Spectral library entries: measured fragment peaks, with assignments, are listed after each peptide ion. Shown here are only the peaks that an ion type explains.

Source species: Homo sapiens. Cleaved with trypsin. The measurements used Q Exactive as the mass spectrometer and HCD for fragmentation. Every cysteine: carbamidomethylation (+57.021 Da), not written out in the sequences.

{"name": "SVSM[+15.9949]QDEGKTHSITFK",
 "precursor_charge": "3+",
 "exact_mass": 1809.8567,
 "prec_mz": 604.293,
 "peak_list": {"120.0808": [2.7, "F immonium"], "129.1022": [14.1, "y1-H2O"], "130.0862": [5.0, "y1-NH3"], "147.1127": [9.6, "y1"], "159.1127": [100.0, "a2"], "187.1077": [19.4, "b2"], "235.0745": [8.2, "SM[+15.9949] internal"], "274.1394": [2.8, "b3"], "294.1811": [8.9, "y2"], "395.2284": [8.9, "y3"], "478.1603": [2.8, "SM[+15.9949]QD internal"], "509.7870": [3.2, "y9++"], "542.2590": [9.3, "y14+++"], "565.3046": [3.4, "y10-H2O++"], "574.3074": [3.9, "y10++"], "595.3450": [8.6, "y5"], "631.8215": [6.6, "y11++"], "686.8455": [6.6, "y12-H2O++"], "687.3397": [16.6, "y12-NH3++"], "695.8511": [9.3, "y12++"], "732.4031": [5.6, "y6"], "737.3706": [4.0, "y13-CH4SO++"], "769.3677": [6.5, "y13++"], "780.8846": [33.0, "y14-CH4SO++"], "803.8763": [5.5, "y14-H2O++"], "812.8838": [36.5, "y14++"], "833.4508": [9.6, "y7"], "1018.5661": [7.1, "y9"], "1147.6091": [4.4, "y10"], "1262.6366": [5.3, "y11"]}}
Estimated probability: 0.99